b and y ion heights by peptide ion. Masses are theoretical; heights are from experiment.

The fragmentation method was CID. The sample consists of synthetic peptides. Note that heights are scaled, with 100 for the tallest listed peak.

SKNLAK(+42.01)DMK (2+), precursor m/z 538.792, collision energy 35
m/z: 799.4308 Int.: 100 "b7+"
m/z: 861.4499 Int.: 97 "y7+"
m/z: 278.1533 Int.: 56 "y2+"
m/z: 634.3229 Int.: 37 "y5+"
m/z: 747.4069 Int.: 26 "y6+"
m/z: 216.1343 Int.: 19 "b2+"
m/z: 563.2858 Int.: 14 "y4+"
m/z: 684.4039 Int.: 11 "b6+"
m/z: 393.1802 Int.: 10 "y3+"
m/z: 443.2613 Int.: 9 "b4+"
m/z: 930.4713 Int.: 9 "b8+"
m/z: 495.2761 Int.: 8 "y8++"
m/z: 330.1772 Int.: 7 "b3+"
m/z: 514.2984 Int.: 7 "b5+"
m/z: 431.2286 Int.: 1 "y7++"

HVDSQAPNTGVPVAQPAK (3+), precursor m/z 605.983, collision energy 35
m/z: 553.7649 Int.: 100 "b11++"
m/z: 710.4196 Int.: 77 "y7+"
m/z: 355.7134 Int.: 38 "y7++"
m/z: 1106.5225 Int.: 13 "b11+"
m/z: 589.8300 Int.: 9 "y12++"
m/z: 638.2892 Int.: 8 "b6+"
m/z: 751.3734 Int.: 8 "b15++"
m/z: 504.2307 Int.: 6 "b10++"
m/z: 475.7200 Int.: 5 "b9++"
m/z: 514.2984 Int.: 5 "y5+"
m/z: 315.2027 Int.: 4 "y3+"
m/z: 1007.4541 Int.: 4 "b10+"
m/z: 687.3441 Int.: 3 "b14++"
m/z: 651.8255 Int.: 2 "b13++"
m/z: 866.5094 Int.: 2 "y9+"
m/z: 405.2476 Int.: 1 "y8++"
m/z: 567.2521 Int.: 1 "b5+"
m/z: 613.3668 Int.: 1 "y6+"
m/z: 625.3486 Int.: 1 "y13++"
m/z: 809.4880 Int.: 1 "y8+"
m/z: 835.4183 Int.: 1 "b17++"
m/z: 849.3849 Int.: 1 "b8+"

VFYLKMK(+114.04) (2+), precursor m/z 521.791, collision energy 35
m/z: 796.4386 Int.: 100 "y5+"
m/z: 261.1557 Int.: 89 "y1+"
m/z: 247.1441 Int.: 30 "b2+"
m/z: 633.3752 Int.: 30 "y4+"
m/z: 392.1962 Int.: 17 "y2+"
m/z: 410.2074 Int.: 17 "b3+"
m/z: 398.7229 Int.: 10 "y5++"
m/z: 472.2571 Int.: 8 "y6++"
m/z: 782.4269 Int.: 8 "b6+"
m/z: 651.3865 Int.: 6 "b5+"
m/z: 391.7171 Int.: 4 "b6++"
m/z: 943.5070 Int.: 3 "y6+"
m/z: 317.1913 Int.: 2 "y4++"

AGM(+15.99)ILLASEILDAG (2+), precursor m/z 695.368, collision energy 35
m/z: 615.3535 Int.: 100 "b6+"
m/z: 686.3906 Int.: 68 "b7+"
m/z: 775.3832 Int.: 68 "y8+"
m/z: 502.2694 Int.: 41 "b5+"
m/z: 1128.6333 Int.: 41 "b11+"
m/z: 888.4673 Int.: 36 "y9+"
m/z: 1015.5493 Int.: 32 "b10+"
m/z: 1243.6603 Int.: 27 "b12+"
m/z: 617.3141 Int.: 23 "y6+"
m/z: 773.4226 Int.: 23 "b8+"
m/z: 704.3461 Int.: 18 "y7+"
m/z: 488.2715 Int.: 14 "y5+"
m/z: 902.4652 Int.: 14 "b9+"
m/z: 262.1034 Int.: 9 "y3+"
m/z: 375.1874 Int.: 9 "y4+"
m/z: 389.1853 Int.: 9 "b4+"
m/z: 1001.5513 Int.: 9 "y10+"

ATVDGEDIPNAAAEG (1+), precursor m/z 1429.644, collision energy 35
m/z: 629.2889 Int.: 100 "y7+"
m/z: 1354.6121 Int.: 43 "b14+"
m/z: 1154.5323 Int.: 28 "b12+"
m/z: 1083.4952 Int.: 24 "b11+"
m/z: 1225.5696 Int.: 21 "b13+"
m/z: 742.3730 Int.: 10 "y8+"
m/z: 1043.4640 Int.: 9 "y11+"
m/z: 801.3625 Int.: 6 "b8+"
m/z: 1012.4582 Int.: 3 "b10+"
m/z: 1257.5593 Int.: 3 "y13+"
m/z: 857.4000 Int.: 2 "y9+"
m/z: 1158.4910 Int.: 2 "y12+"

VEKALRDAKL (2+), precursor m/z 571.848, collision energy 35
m/z: 506.3009 Int.: 100 "b9++"
m/z: 457.7927 Int.: 46 "y8++"
m/z: 812.4625 Int.: 39 "b7+"
m/z: 786.4832 Int.: 23 "y7+"
m/z: 331.2340 Int.: 22 "y3+"
m/z: 715.4461 Int.: 17 "y6+"
m/z: 522.3140 Int.: 15 "y9++"
m/z: 883.4996 Int.: 14 "b8+"
m/z: 428.2504 Int.: 9 "b4+"
m/z: 914.5782 Int.: 8 "y8+"
m/z: 260.1969 Int.: 7 "y2+"
m/z: 602.3621 Int.: 6 "y5+"
m/z: 229.1183 Int.: 5 "b2+"
m/z: 541.3344 Int.: 5 "b5+"
m/z: 697.4355 Int.: 5 "b6+"
m/z: 357.2133 Int.: 4 "b3+"
m/z: 406.7349 Int.: 2 "b7++"
m/z: 446.2609 Int.: 2 "y4+"

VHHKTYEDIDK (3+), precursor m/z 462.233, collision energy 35
m/z: 574.7828 Int.: 100 "y9++"
m/z: 237.1346 Int.: 29 "b2+"
m/z: 619.2933 Int.: 22 "y5+"
m/z: 506.2533 Int.: 20 "y8++"
m/z: 375.2238 Int.: 11 "y3+"
m/z: 251.6479 Int.: 9 "b4++"
m/z: 643.3122 Int.: 6 "y10++"
m/z: 883.4044 Int.: 6 "y7+"
m/z: 383.7034 Int.: 5 "b6++"
m/z: 782.3567 Int.: 5 "y6+"
m/z: 374.1935 Int.: 4 "b3+"
m/z: 442.2058 Int.: 4 "y7++"
m/z: 448.2247 Int.: 4 "b7++"
m/z: 147.1128 Int.: 3 "y1+"
m/z: 302.1717 Int.: 3 "b5++"
m/z: 391.6820 Int.: 3 "y6++"
m/z: 490.2508 Int.: 3 "y4+"
m/z: 502.2885 Int.: 3 "b4+"
m/z: 562.2802 Int.: 3 "b9++"
m/z: 262.1397 Int.: 2 "y2+"

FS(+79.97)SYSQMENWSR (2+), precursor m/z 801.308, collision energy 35
m/z: 691.3158 Int.: 100 "y5+"
m/z: 822.3563 Int.: 92 "y6+"
m/z: 562.2732 Int.: 80 "y4+"
m/z: 1037.4469 Int.: 80 "y8+"
m/z: 950.4149 Int.: 53 "y7+"
m/z: 448.2303 Int.: 44 "y3+"
m/z: 1200.5103 Int.: 27 "y9+"
m/z: 262.1510 Int.: 26 "y2+"
m/z: 565.1694 Int.: 20 "b4+"
m/z: 644.2748 Int.: 15 "y10++"
m/z: 1340.4653 Int.: 15 "b10+"
m/z: 780.2600 Int.: 14 "b6+"
m/z: 1287.5422 Int.: 13 "y10+"
m/z: 519.2271 Int.: 12 "y8++"
m/z: 1154.3860 Int.: 11 "b9+"
m/z: 727.7739 Int.: 10 "y11++"
m/z: 652.2014 Int.: 9 "b5+"
m/z: 315.0740 Int.: 7 "b2+"
m/z: 911.3005 Int.: 7 "b7+"
m/z: 1040.3431 Int.: 6 "b8+"
m/z: 475.7111 Int.: 4 "y7++"
m/z: 402.1061 Int.: 3 "b3+"
m/z: 411.6818 Int.: 3 "y6++"
m/z: 1454.5406 Int.: 1 "y11+"

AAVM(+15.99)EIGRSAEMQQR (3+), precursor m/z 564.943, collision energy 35
m/z: 518.2279 Int.: 100 "b5+"
m/z: 346.1632 Int.: 77 "y5++"
m/z: 726.3401 Int.: 72 "y12++"
m/z: 691.3192 Int.: 53 "y5+"
m/z: 775.8743 Int.: 37 "y13++"
m/z: 501.7555 Int.: 33 "b10++"
m/z: 531.7591 Int.: 26 "y9++"
m/z: 588.3011 Int.: 23 "y10++"
m/z: 652.8224 Int.: 23 "y11++"
m/z: 422.7209 Int.: 21 "b8++"
m/z: 466.2369 Int.: 18 "b9++"
m/z: 431.2361 Int.: 17 "y3+"
m/z: 631.3120 Int.: 14 "b6+"
m/z: 695.8263 Int.: 12 "b13++"
m/z: 303.1775 Int.: 11 "y2+"
m/z: 503.2484 Int.: 9 "y8++"
m/z: 175.1190 Int.: 7 "y1+"
m/z: 759.8556 Int.: 7 "b14++"
m/z: 762.3563 Int.: 6 "y6+"
m/z: 389.1853 Int.: 5 "b4+"
m/z: 849.3883 Int.: 5 "y7+"
m/z: 1002.5037 Int.: 5 "b10+"
m/z: 242.1499 Int.: 4 "b3+"
m/z: 281.6419 Int.: 4 "y4++"
m/z: 425.1978 Int.: 4 "y7++"
m/z: 688.3334 Int.: 4 "b7+"
m/z: 811.3929 Int.: 4 "y14++"
m/z: 844.4346 Int.: 4 "b8+"
m/z: 1131.5463 Int.: 3 "b11+"
m/z: 216.1217 Int.: 2 "y3++"
m/z: 381.6818 Int.: 2 "y6++"
m/z: 931.4666 Int.: 2 "b9+"

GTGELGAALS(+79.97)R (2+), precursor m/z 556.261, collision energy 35
m/z: 654.2971 Int.: 100 "y6+"
m/z: 527.7501 Int.: 64 "y10++"
m/z: 458.2245 Int.: 54 "b5+"
m/z: 526.2385 Int.: 50 "y4+"
m/z: 767.3811 Int.: 45 "y7+"
m/z: 455.2014 Int.: 24 "y3+"
m/z: 477.2262 Int.: 24 "y9++"
m/z: 597.2756 Int.: 23 "y5+"
m/z: 345.1405 Int.: 21 "b4+"
m/z: 342.1173 Int.: 19 "y2+"
m/z: 327.6522 Int.: 15 "y6++"
m/z: 384.1942 Int.: 15 "y7++"
m/z: 586.2831 Int.: 14 "b7+"
m/z: 770.4043 Int.: 13 "b9+"
m/z: 657.3203 Int.: 12 "b8+"
m/z: 515.2460 Int.: 8 "b6+"
m/z: 937.4026 Int.: 8 "b10+"
m/z: 953.4452 Int.: 7 "y9+"
m/z: 448.7155 Int.: 6 "y8++"
m/z: 175.1190 Int.: 5 "y1+"
m/z: 299.1414 Int.: 4 "y5++"
m/z: 896.4237 Int.: 3 "y8+"
m/z: 159.0764 Int.: 2 "b2+"
m/z: 216.0979 Int.: 1 "b3+"

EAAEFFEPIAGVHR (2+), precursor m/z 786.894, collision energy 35
m/z: 749.4417 Int.: 100 "y7+"
m/z: 1172.6211 Int.: 17 "y10+"
m/z: 468.2677 Int.: 13 "y4+"
m/z: 652.3889 Int.: 12 "y6+"
m/z: 539.3049 Int.: 11 "y5+"
m/z: 824.3461 Int.: 11 "b7+"
m/z: 312.1779 Int.: 10 "y2+"
m/z: 1025.5527 Int.: 9 "y9+"
m/z: 878.4843 Int.: 8 "y8+"
m/z: 1398.6688 Int.: 7 "b13+"
m/z: 651.3355 Int.: 5 "y11++"
m/z: 695.3035 Int.: 5 "b6+"
m/z: 722.3726 Int.: 5 "y13++"
m/z: 513.2800 Int.: 4 "y9++"
m/z: 586.8142 Int.: 4 "y10++"
m/z: 401.1667 Int.: 3 "b4+"
m/z: 548.2351 Int.: 3 "b5+"
m/z: 686.8541 Int.: 3 "y12++"
m/z: 1034.4829 Int.: 3 "b9+"
m/z: 1105.5200 Int.: 3 "b10+"
m/z: 272.1241 Int.: 2 "b3+"
m/z: 375.2245 Int.: 2 "y7++"
m/z: 411.2463 Int.: 2 "y3+"
m/z: 699.8381 Int.: 2 "b13++"
m/z: 1261.6100 Int.: 2 "b12+"
m/z: 1162.5415 Int.: 1 "b11+"
m/z: 1301.6637 Int.: 1 "y11+"